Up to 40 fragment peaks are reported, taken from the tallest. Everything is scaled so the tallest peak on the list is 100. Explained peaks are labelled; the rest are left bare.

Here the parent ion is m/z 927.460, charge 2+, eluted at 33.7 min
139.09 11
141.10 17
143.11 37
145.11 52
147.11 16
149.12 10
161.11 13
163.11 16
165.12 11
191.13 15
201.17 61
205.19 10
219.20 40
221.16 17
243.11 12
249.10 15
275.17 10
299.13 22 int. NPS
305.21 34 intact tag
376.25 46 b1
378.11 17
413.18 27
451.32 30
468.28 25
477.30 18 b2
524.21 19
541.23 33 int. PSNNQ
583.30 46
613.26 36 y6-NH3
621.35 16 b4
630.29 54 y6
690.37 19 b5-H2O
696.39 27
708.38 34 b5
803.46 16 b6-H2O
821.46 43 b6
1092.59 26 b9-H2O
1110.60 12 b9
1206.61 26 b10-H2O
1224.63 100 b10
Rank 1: [iTRAQ8plex]-ATGSSITSTNPSNNQA
Est. probability: 0.90
Modifications: an iTRAQ 8-plex tag on the N-terminus
Theoretical neutral mass: 1852.9070 Da
Cleavages seen: 7 of 15
Observed mass: 1852.905 Da

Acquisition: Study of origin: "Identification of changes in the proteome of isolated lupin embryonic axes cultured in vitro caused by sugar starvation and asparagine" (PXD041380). The study's record names Lupinus albus and Lupinus mutabilis. The study asks how sugar starvation and asparagine feeding change the proteome of lupin embryonic axes, with a focus on lipid breakdown, peroxisomes and autophagy. Embryonic axes of white lupin and Andean lupin were isolated from imbibed seeds and cultured for 96 h in the dark on Heller medium with or without 60 mM sucrose, each with or without 35 mM asparagine. Proteins were compared by multiplexed iTRAQ labelling in three independent experiments. Experimental condition: material: embryonic axes; time: 96 h in vitro culture; medium: Heller medium. enzyme=trypsin. The measurements were made on Q Exactive.